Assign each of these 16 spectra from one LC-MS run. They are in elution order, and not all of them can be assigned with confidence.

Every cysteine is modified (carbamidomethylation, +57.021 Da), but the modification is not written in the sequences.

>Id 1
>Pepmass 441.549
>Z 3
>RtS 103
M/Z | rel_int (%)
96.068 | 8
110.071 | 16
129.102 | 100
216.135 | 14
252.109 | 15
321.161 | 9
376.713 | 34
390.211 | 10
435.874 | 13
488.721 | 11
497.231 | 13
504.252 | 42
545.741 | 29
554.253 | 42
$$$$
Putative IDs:
1. SKNHTNHNQSR: 95%
Cleavages seen: 5 of 10 | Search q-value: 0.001 | Protein: 60S ribosomal protein L29 (100115975, A0A7M7G7N2)
Ion assignments: 110.071 H immonium, 216.135 b2, 252.109 internal NH, 321.161 y5^2, 390.211 y3, 435.874 prec-17^3, 488.721 y8-17^2, 497.231 y8^2, 504.252 y4, 545.741 y9-17^2, 554.253 y9^2

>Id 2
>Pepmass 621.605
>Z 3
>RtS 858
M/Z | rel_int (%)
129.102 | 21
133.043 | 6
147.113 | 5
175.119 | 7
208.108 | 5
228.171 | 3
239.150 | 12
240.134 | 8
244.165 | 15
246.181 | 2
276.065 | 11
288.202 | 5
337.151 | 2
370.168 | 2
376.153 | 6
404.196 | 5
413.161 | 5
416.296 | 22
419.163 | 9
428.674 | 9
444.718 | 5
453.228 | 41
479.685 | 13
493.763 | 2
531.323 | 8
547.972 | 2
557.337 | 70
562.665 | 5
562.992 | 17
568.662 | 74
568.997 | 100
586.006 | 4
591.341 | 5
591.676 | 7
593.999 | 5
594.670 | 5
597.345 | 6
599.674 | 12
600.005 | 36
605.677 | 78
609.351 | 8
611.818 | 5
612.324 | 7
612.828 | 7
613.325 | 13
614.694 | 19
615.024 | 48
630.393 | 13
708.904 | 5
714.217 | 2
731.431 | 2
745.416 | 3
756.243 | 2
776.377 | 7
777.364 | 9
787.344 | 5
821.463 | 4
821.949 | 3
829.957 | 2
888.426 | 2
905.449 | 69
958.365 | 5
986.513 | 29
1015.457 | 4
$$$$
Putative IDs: no reliable match

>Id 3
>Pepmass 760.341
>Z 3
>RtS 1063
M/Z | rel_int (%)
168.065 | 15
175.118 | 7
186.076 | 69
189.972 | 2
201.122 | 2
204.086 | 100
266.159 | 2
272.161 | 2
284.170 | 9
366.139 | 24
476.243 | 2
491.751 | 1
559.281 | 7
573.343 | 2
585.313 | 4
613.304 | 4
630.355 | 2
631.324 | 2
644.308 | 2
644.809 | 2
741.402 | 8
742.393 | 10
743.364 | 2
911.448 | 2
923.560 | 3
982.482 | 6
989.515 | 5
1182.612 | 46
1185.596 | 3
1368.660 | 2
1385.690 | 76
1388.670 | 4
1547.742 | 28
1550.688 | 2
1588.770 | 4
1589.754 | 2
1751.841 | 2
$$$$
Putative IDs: no reliable match

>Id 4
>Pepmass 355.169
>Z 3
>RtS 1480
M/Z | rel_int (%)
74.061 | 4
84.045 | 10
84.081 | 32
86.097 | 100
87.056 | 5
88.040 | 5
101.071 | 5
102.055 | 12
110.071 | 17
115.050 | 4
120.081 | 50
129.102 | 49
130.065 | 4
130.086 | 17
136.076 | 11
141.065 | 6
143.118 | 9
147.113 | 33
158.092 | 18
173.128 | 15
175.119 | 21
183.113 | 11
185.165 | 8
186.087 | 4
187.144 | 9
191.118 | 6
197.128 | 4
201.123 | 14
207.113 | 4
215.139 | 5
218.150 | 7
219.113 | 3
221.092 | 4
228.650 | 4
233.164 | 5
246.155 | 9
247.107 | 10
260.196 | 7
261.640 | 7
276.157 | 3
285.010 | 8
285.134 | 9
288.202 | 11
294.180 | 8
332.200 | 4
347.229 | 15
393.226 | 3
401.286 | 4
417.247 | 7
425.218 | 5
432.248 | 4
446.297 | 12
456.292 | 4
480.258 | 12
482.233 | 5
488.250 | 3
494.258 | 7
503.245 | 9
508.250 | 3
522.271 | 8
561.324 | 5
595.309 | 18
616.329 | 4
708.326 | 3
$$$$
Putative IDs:
1. AFHFGGNDAK: 55%
Ion assignments: 74.061 y1^2, 84.081 K-17 immonium, 87.056 N immonium, 88.040 D immonium, 110.071 H immonium, 120.081 F immonium, 129.102 y1-18, 130.086 y1-17, 147.113 y1, 191.118 a2, 201.123 y2-17, 218.150 y2, 219.113 b2, 503.245 b4, 708.326 y7

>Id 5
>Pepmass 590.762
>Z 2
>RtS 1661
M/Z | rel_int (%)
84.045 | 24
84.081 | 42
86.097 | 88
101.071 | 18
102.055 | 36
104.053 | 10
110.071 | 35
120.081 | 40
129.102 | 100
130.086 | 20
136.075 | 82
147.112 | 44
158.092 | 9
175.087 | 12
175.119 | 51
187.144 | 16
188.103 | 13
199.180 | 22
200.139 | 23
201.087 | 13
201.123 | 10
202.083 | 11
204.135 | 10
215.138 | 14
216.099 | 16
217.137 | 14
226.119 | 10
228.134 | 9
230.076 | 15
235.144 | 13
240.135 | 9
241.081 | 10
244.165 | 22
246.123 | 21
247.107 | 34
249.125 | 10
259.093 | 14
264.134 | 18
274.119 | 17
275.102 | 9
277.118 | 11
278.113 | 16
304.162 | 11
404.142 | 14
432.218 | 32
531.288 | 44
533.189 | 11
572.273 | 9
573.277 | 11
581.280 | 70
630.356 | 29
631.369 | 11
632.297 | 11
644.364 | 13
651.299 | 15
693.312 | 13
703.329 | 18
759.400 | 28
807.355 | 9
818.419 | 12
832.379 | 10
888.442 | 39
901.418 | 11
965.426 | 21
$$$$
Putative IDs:
1. NTGTNSGGMWR: 70%
Ion assignments: 104.053 M immonium, 158.092 y1-17, 175.119 y1, 188.103 a2, 216.099 b2, 693.312 y6, 807.355 y7, 965.426 y9

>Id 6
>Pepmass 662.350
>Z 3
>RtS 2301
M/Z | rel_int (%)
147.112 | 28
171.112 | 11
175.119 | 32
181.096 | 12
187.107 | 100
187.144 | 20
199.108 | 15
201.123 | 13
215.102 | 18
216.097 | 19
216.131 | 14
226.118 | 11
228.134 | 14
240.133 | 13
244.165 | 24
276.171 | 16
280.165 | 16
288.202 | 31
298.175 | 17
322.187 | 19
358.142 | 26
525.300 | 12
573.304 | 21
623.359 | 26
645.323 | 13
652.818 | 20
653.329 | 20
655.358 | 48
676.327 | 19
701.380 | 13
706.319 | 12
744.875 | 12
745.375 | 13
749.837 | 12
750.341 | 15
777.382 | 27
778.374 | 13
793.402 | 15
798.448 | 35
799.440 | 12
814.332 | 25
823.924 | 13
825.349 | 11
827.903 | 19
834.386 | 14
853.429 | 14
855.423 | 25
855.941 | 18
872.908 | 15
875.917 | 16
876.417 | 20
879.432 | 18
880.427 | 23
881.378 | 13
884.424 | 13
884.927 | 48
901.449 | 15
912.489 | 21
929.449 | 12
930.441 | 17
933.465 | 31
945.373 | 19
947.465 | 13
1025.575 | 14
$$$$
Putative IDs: no reliable match

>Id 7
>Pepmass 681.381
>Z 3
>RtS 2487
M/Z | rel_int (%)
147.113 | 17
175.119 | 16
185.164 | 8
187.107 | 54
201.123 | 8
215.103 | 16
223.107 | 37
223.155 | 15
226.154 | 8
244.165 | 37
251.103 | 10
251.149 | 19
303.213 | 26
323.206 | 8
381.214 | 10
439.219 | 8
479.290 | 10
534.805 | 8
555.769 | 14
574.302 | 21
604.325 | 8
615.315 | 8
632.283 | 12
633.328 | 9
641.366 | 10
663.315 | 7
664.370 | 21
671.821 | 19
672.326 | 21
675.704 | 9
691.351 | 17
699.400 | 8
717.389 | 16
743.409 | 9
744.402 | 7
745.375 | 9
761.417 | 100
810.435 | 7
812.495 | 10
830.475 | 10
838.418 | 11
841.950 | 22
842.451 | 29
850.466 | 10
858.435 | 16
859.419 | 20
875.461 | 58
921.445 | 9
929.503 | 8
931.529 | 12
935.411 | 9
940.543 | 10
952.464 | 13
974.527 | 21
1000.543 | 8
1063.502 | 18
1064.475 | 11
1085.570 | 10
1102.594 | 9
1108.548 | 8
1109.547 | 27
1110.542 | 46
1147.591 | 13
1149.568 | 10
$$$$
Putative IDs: no confident match

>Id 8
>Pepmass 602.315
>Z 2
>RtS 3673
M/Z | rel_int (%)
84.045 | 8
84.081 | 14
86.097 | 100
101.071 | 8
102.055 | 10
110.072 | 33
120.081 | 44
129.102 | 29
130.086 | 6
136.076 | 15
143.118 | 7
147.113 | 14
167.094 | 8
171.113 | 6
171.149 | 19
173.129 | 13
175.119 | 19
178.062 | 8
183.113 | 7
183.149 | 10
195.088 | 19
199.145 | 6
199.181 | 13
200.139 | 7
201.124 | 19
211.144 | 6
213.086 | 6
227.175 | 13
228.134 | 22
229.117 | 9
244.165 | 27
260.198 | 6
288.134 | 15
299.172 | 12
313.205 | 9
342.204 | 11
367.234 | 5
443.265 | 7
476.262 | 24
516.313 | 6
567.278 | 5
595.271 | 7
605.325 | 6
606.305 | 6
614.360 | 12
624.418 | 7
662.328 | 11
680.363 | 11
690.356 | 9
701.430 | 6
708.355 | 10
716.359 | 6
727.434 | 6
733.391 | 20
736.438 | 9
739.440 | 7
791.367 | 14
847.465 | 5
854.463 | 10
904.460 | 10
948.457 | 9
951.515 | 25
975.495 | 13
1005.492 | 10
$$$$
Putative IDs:
1. LNALETWAER picked at isotope +1: 80%
Ion assignments: 84.045 E-18 immonium, 86.097 L/I immonium, 102.055 E immonium, 175.119 y1, 200.139 a2, 228.134 b2, 299.172 b3, 662.328 y5, 791.367 y6, 904.460 y7, 975.495 y8
Apparently also in the isolation window: LSKNPLTVPDDGPLLPK/3 at m/z 602.01, with 147.113 y1, 201.124 b2, 244.165 y2, 443.265 b4, 739.440 y7, 854.463 y8, 951.515 y9

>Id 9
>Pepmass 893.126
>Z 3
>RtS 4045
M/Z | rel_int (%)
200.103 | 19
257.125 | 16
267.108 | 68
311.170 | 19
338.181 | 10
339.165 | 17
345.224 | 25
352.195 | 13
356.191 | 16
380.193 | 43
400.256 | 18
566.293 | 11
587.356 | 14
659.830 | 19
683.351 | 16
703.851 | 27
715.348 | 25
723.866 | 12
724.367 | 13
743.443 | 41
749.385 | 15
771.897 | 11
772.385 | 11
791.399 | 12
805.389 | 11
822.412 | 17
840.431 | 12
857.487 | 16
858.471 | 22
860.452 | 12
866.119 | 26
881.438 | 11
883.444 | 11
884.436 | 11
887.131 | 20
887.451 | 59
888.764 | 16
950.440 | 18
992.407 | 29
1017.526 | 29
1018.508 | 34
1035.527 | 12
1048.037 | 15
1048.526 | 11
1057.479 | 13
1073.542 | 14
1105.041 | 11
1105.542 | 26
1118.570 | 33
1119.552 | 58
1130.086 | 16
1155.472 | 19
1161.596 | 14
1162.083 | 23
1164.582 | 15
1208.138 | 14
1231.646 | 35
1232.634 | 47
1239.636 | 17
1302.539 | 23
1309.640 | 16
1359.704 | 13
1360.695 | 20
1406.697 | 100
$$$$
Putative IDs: unassigned

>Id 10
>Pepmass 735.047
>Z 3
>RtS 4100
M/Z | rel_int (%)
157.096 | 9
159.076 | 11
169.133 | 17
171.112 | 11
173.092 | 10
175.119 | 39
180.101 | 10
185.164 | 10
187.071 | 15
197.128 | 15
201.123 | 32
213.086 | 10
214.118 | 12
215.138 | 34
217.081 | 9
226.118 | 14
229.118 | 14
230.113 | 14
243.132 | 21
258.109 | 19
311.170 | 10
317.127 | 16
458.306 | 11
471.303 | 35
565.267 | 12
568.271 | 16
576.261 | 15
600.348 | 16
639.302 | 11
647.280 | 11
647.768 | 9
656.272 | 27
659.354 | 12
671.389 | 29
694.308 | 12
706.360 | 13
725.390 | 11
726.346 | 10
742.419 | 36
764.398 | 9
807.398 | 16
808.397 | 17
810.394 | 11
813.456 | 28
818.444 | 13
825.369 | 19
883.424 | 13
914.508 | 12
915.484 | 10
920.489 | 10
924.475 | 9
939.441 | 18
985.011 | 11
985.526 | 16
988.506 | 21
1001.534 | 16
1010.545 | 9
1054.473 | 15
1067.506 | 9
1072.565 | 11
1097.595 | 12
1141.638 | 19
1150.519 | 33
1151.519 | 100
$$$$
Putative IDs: unassigned

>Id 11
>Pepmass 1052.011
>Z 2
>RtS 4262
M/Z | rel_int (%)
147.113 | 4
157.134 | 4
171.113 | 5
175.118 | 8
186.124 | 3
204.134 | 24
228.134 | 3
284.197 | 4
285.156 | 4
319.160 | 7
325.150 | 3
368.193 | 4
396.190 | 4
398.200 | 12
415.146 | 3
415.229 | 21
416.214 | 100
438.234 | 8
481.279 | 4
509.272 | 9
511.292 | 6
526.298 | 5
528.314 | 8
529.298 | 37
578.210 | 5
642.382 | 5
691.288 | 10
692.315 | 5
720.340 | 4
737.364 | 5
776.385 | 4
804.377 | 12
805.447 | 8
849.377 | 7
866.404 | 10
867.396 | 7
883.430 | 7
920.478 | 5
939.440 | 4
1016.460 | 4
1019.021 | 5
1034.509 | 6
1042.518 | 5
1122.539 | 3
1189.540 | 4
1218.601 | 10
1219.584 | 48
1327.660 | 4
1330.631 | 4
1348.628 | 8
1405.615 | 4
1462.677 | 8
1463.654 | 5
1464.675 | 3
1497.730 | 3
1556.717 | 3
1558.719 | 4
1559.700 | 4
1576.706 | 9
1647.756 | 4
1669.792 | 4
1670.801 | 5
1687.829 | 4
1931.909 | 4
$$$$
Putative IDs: unidentified

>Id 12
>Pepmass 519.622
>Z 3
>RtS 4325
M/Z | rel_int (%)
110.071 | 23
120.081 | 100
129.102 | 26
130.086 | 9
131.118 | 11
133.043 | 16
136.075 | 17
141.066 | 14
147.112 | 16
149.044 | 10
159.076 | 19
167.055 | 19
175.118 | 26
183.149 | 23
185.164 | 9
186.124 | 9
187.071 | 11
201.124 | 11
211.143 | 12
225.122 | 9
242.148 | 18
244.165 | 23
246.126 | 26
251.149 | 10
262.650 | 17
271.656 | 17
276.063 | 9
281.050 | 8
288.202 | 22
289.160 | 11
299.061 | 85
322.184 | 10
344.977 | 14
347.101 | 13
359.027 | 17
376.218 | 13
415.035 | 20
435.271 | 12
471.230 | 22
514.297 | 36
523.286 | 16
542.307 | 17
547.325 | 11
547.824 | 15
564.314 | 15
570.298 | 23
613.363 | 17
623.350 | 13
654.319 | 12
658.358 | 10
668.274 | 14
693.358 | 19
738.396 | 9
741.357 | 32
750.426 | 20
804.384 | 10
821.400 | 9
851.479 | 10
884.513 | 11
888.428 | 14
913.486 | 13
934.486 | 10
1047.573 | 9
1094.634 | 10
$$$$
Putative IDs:
1. IQLAAFYHVPEIR: 95%
Cleavages seen: 7 of 12 | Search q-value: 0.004 | Protein: Dynactin subunit 4 (100120208, A0A7M6UPV5)
Ion assignments: 110.071 H immonium, 120.081 F immonium, 136.075 Y immonium, 175.118 y1, 225.122 b2-17, 242.148 b2, 288.202 y2, 514.297 y4, 613.363 y5, 658.358 y11^2, 750.426 y6, 913.486 y7

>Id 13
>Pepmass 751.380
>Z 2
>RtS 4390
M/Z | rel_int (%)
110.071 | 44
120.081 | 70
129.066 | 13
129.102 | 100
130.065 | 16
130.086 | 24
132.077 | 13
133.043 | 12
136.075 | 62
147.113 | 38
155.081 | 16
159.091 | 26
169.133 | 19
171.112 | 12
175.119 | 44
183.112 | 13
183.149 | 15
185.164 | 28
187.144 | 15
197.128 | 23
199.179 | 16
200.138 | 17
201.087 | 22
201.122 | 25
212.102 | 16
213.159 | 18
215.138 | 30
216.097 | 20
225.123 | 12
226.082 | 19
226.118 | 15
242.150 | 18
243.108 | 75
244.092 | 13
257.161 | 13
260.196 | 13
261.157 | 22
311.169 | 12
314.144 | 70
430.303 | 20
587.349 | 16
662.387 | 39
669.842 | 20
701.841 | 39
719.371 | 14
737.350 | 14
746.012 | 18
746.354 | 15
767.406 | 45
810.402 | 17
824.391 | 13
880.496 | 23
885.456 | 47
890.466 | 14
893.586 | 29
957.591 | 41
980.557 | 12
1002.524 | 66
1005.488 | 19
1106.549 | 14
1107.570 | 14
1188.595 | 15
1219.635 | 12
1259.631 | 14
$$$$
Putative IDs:
1. NQAWPQDPSAFLK: 85%
Cleavages seen: 6 of 12 | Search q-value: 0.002 | Protein: 5'-3' exoribonuclease 2 (100119339, A0A7M7IUX8)
Ion assignments: 120.081 F immonium, 129.102 y1-18, 130.086 y1-17, 147.113 y1, 159.091 W immonium, 226.082 b2-17, 243.108 b2, 260.196 y2, 314.144 b3, 662.387 y6, 1002.524 y9, 1188.595 y10, 1259.631 y11

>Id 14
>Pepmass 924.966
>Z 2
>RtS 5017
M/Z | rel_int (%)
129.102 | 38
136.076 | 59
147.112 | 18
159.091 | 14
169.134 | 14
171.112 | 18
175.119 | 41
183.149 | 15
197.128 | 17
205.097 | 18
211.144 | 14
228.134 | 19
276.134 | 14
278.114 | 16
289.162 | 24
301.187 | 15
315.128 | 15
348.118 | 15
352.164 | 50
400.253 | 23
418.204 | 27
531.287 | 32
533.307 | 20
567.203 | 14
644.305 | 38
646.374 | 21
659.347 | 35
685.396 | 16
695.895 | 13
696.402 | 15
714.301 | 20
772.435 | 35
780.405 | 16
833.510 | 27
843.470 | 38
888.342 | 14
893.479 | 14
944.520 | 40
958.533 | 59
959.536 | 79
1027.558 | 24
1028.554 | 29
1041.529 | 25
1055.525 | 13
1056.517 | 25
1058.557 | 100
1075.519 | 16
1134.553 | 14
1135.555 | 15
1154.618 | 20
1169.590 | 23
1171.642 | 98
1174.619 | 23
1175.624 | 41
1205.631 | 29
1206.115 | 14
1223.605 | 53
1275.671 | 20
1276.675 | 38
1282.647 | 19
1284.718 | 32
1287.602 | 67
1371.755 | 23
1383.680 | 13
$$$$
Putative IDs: no reliable match

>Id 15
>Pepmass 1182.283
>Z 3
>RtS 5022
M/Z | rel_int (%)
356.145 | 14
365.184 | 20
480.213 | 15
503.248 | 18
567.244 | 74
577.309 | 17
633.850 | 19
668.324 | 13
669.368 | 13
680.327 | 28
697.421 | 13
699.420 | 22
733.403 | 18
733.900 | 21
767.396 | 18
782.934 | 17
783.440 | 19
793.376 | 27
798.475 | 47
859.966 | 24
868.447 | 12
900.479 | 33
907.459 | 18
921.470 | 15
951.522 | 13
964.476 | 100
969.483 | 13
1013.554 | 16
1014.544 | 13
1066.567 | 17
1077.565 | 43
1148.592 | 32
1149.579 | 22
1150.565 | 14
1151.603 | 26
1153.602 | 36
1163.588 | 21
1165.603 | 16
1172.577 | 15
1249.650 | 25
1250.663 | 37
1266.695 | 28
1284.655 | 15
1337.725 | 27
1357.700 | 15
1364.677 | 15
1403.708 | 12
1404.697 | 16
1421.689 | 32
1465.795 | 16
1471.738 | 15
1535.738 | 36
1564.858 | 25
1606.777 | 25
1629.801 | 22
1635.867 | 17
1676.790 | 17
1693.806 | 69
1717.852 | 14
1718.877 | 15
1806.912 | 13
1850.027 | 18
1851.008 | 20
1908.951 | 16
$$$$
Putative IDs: unassigned

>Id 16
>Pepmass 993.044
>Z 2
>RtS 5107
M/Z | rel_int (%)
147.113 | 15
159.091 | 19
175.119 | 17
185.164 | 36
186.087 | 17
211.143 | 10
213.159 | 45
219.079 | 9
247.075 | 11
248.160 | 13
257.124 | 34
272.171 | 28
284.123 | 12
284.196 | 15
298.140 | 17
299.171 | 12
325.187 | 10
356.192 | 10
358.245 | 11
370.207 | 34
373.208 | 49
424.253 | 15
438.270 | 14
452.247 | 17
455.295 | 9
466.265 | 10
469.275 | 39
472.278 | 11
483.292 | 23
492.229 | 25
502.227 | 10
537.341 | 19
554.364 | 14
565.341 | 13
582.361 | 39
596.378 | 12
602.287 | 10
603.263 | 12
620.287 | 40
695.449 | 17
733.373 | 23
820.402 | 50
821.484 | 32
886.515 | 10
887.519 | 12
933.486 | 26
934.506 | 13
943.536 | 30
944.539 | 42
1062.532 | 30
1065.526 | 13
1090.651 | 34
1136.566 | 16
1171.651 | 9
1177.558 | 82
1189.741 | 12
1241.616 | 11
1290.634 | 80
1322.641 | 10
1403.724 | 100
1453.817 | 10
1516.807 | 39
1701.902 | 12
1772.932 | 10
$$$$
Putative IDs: no reliable match

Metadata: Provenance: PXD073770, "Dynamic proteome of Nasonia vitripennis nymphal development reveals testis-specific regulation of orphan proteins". Biological source: Nasonia vitripennis. Proteins were digested with trypsin. The data come from Q Exactive HF.